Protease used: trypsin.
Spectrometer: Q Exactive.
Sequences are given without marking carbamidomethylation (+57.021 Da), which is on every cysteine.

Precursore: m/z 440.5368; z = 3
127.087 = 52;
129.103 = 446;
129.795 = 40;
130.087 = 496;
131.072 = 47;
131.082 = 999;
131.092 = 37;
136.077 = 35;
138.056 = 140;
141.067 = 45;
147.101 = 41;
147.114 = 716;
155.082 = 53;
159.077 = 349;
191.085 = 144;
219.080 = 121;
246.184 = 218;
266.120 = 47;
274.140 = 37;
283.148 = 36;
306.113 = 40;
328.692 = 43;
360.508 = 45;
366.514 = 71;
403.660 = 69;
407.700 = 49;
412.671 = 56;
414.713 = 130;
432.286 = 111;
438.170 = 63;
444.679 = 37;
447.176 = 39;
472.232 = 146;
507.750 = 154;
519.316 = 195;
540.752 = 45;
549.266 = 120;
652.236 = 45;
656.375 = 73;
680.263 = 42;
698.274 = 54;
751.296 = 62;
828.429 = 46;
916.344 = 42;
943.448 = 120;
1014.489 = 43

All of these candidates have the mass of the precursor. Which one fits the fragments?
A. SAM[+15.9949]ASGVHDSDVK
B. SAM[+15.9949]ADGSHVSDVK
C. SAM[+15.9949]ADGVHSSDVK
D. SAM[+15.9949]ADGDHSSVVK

The answer is D. Count of matched b and y ions: 8 for A, 10 for B, 10 for C and 14 for D.

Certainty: 0.99
Explained peaks: 147.114: y1, 246.184: y2, 432.286: y4, 519.316: y5, 656.375: y6, 328.692: y6²⁺, 828.429: y8, 414.713: y8²⁺, 943.448: y9, 472.232: y9²⁺, 1014.489: y10, 507.750: y10²⁺, 159.077: b2, 306.113: b3, 129.103: y1-H2O, 130.087: y1-NH3, 141.067: b2-H2O, 131.082: a2, 191.085: AM[+15.9949]-CO internal, 219.080: AM[+15.9949] internal, 274.140: SSV internal, 131.092: y1-NH3 13C